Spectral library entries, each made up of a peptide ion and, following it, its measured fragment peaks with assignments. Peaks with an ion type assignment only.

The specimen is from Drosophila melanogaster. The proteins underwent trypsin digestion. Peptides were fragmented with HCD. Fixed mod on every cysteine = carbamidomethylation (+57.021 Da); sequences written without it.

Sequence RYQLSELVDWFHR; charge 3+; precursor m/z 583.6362
102.06	144	imm(E)
110.07	168	imm(H)
120.08	313	imm(F)
136.08	140	imm(Y)
159.09	246	imm(W)
175.12	284	y1
242.15	51	internal QL
295.15	68	y2-NH3
312.18	195	y2
448.23	142	b3
459.25	302	y3
533.32	50	a4
561.32	191	b4
630.34	96	b5-H2O
645.33	523	y4
648.35	124	b5
749.40	113	a6
760.36	857	y5
777.39	999	b6
859.43	400	y6
862.48	127	a7
890.48	474	b7
972.51	131	y7
989.54	60	b8
1104.58	183	b9
Posterior probability: 0.99

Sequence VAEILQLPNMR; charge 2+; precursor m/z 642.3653
143.12	898	a2
171.11	999	b2
175.12	301	y1
300.16	553	b3
314.17	220	internal AEI
517.26	793	y4
630.34	550	y5
758.40	655	y6
871.49	985	y7
984.57	335	y8
Posterior probability: 0.99

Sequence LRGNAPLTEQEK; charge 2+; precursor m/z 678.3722
101.07	159	imm(Q)
102.06	154	imm(E)
129.10	999	y1-H2O
130.09	379	y1-NH3
147.11	806	y1
240.10	144	internal EQ-H2O
253.17	241	b2-NH3
258.11	153	internal EQ
258.15	487	y2-H2O
276.16	439	y2
386.20	291	y3-H2O
387.19	386	y3-NH3
404.22	218	y3
484.30	227	a5
512.30	521	b5
533.26	234	y4
634.31	332	y5
669.37	160	precursor-H2O++
669.86	277	precursor-NH3++
694.44	188	a7
722.43	663	b7
823.48	393	b8
844.44	332	y7
924.53	253	a9
952.53	919	b9
1052.59	175	a10
1080.58	557	b10
1086.54	186	y10
1181.63	176	a11
1209.63	597	b11
Posterior probability: 0.99

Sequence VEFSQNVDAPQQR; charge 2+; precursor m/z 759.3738
101.07	226	imm(Q)
120.08	455	imm(F)
175.12	429	y1
201.12	245	a2
229.12	686	b2
383.20	321	internal VDAP
528.29	951	y4
599.33	874	y5
714.36	999	y6
813.42	249	y7
927.47	602	y8
1142.56	338	y10
Posterior probability: 0.99